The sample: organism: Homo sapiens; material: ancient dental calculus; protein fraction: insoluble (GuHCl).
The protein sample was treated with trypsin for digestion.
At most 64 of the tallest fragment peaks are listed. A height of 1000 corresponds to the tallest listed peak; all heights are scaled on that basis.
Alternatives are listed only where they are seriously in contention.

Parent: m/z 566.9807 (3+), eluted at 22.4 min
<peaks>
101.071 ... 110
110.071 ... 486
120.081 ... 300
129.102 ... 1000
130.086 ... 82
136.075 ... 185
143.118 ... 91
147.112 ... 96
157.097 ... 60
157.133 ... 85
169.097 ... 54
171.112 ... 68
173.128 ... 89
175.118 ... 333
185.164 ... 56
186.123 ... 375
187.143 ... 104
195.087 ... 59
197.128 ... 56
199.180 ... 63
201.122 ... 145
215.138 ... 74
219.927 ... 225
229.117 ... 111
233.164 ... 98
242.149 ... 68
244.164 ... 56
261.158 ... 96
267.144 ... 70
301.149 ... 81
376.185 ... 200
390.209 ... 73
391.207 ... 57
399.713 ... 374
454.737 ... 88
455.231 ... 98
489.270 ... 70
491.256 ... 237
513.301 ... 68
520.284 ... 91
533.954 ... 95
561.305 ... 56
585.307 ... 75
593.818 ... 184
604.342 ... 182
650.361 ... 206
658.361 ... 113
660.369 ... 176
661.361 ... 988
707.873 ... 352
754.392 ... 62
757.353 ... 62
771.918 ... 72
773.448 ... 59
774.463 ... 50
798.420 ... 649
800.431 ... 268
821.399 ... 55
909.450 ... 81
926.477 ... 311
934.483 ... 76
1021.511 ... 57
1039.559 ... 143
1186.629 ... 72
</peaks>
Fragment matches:
175.118 y1
390.209 y3
491.256 y4
604.342 y5
661.361 y6
798.420 y7
399.713 y7 2+
926.477 y8
1039.559 y9
520.284 y9 2+
1186.629 y10
593.818 y10 2+
650.361 y11 2+
707.873 y12 2+
771.918 y13 2+
800.431 y14 2+
533.954 y14 3+
157.097 b2
513.301 b5
660.369 b6
773.448 b7
909.450 y8-NH3
454.737 y8-H2O 2+
455.231 y8-NH3 2+
585.307 y10-NH3 2+
754.392 b14-NH3 2+
129.102 a2
561.305 precursor-NH3 3+
143.118 GL-CO internal
171.112 GL internal
186.123 GK internal
187.143 LT-CO internal
195.087 HG internal
197.128 LT-H2O internal
201.122 DL-CO internal
215.138 LT internal
229.117 DL internal
233.164 LF-CO internal
242.149 IQ internal
261.158 LF internal
301.149 GKD internal
376.185 DLF internal
489.270 DLFI internal
101.071 Q immonium
110.071 H immonium
120.081 F immonium
Rank 1: VGKDLFIQHGLTTNR (confidence 0.99)
PTMs: none; Molecular formula: C75H123N23O22; Calculated mass: 1697.9213 Da; Precursor neutral mass: 1697.920 Da; Order not shown by the fragments: T13-N14